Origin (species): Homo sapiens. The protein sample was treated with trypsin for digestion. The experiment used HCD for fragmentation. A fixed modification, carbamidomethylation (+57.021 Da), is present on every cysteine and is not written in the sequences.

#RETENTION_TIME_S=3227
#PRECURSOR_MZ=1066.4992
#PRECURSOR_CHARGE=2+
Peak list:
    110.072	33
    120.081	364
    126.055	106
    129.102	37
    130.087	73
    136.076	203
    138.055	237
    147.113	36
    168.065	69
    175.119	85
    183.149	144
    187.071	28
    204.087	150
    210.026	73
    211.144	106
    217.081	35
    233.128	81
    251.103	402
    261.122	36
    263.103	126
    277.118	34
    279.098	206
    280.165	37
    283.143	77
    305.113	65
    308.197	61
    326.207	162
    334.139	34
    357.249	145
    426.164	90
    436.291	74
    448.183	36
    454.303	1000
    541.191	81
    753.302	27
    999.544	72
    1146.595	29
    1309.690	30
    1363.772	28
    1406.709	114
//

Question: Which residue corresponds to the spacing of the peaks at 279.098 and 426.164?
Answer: Spacing 147.066 -> phenylalanine (F), residue mass 147.068.

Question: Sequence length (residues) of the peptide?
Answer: The peptide is 18 residues long.

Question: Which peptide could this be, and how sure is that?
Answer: DYFDANPYFSEESLPPIK, probability 0.99

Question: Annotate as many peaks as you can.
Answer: 120.08 (imm(F)) | 129.10 (y(1)-H2O) | 130.09 (y(1)-NH3) | 136.08 (imm(Y)) | 147.11 (y(1)) | 183.15 (internal-LP-CO) | 187.07 (internal-DA) | 211.14 (internal-LP) | 217.08 (internal-SE) | 233.13 (internal-PY-CO) | 251.10 (a(2)) | 261.12 (internal-PY) | 263.10 (internal-FD) | 279.10 (b(2)) | 308.20 (internal-LPP) | 334.14 (internal-FDA) | 357.25 (y(3)) | 426.16 (b(3)) | 436.29 (y(4)-H2O) | 448.18 (internal-FDAN) | 454.30 (y(4)) | 541.19 (b(4)) | 999.54 (y(9)) | 1146.60 (y(10)) | 1406.71 (y(12))

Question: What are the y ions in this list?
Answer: y1, y3, y4, y9, y10 and y12.

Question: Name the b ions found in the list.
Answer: b2, b3 and b4.